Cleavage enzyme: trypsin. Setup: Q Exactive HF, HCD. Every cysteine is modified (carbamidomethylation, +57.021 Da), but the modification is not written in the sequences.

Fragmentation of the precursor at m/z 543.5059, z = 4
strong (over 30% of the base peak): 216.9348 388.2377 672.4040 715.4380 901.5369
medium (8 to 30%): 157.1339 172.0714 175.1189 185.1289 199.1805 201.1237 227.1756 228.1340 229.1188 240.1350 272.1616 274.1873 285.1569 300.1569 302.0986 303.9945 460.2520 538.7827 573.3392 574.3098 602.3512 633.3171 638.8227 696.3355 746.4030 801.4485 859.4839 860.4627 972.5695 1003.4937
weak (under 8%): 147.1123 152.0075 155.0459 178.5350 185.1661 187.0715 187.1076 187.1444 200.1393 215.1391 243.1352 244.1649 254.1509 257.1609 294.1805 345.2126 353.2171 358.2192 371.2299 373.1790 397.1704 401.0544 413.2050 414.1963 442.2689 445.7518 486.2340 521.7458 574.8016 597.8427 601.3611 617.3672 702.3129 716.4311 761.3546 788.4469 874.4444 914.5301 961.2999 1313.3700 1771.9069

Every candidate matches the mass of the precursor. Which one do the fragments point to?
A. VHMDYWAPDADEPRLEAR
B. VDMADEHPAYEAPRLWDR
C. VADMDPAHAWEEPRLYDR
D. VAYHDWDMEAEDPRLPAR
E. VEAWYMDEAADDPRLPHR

The answer is E.

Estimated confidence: 99%
Explained peaks: y6++ 388.2377 | y12++ 696.3355 | b2+ 229.1188 | y1+ 175.1189 | a2+ 201.1237 | a3+ 272.1616 | y9++ 538.7827 | internal ADD 302.0986 | b3+ 300.1569 | y11++ 638.8227 | y7++ 445.7518 | b4+ 486.2340 | internal PRLPH 601.3611
Looks chimeric with: GNLEVLADVR/2 at m/z 543.30, with b2+ 172.0714 | y2+ 274.1873 | b3+ 285.1569 | b4+ 414.1963 | y4+ 460.2520 | y5+ 573.3392 | y6+ 672.4040 | y7+ 801.4485 | y8+ 914.5301